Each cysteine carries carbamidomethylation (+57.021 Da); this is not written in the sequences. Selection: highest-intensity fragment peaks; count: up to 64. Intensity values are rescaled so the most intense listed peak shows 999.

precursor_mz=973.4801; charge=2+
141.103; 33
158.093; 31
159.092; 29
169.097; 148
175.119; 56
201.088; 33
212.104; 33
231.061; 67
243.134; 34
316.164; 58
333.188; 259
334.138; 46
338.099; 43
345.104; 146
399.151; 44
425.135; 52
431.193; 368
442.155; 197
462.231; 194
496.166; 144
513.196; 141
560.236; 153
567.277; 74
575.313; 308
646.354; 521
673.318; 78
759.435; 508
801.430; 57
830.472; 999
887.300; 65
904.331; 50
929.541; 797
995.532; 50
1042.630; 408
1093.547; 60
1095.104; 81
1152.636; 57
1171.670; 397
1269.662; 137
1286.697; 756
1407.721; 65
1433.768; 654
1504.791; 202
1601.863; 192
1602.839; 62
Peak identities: none made
Matches: unidentified
Observed mass: 1944.946 Da

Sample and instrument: The peptides come from proteins digested with trypsin. Recorded with HCD fragmentation (instrument: Q Exactive HF).